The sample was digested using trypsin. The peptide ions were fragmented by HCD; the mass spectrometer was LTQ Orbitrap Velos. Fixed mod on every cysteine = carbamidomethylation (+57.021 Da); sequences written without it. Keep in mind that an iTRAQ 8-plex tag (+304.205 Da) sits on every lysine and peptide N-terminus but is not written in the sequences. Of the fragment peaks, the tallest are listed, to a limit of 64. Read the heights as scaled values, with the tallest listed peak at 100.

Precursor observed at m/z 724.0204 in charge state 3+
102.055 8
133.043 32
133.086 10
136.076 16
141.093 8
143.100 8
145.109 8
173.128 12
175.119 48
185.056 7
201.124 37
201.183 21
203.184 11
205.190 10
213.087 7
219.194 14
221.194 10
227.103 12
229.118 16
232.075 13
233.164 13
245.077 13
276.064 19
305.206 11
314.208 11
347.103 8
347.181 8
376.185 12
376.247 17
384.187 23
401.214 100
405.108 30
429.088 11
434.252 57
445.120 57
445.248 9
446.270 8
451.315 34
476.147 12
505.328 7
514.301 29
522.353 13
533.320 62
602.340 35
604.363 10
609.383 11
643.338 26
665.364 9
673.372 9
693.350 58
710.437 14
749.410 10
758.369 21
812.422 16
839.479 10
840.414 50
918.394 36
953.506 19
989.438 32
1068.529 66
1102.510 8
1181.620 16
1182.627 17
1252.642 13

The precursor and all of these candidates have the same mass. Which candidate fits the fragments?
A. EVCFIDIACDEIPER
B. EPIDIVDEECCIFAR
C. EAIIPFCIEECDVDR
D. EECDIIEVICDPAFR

Pick A, EVCFIDIACDEIPER. Count the b and y ions that match: 16 for A, 2 for B, 2 for C and 2 for D.

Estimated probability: 0.99
Matched peaks: 175.119 -> y1 +R, 401.214 -> y3 +PE, 514.301 -> y4 +I, 643.338 -> y5 +E, 758.369 -> y6 +D, 918.394 -> y7 +C, 989.438 -> y8 +A, 1102.510 -> y9 +I, 434.252 -> b1 +E, 533.320 -> b2 +V, 693.350 -> b3 +C, 840.414 -> b4 +F, 953.506 -> b5 +I, 1068.529 -> b6 +D, 1181.620 -> b7 +I, 1252.642 -> b8 +A, 384.187 -> y3-NH3, 505.328 -> a2, 665.364 -> a3, 812.422 -> a4, 201.124 -> internal ID-CO, 227.103 -> internal PE, 229.118 -> internal ID, 232.075 -> internal AC, 245.077 -> internal DE, 276.064 -> internal CD, 347.103 -> internal ACD, 376.185 -> internal FID, 405.108 -> internal CDE, 476.147 -> internal ACDE, 102.055 -> immonium E, 133.043 -> immonium C(cam), 305.206 -> cleaved tag, 1182.627 -> b7 isotope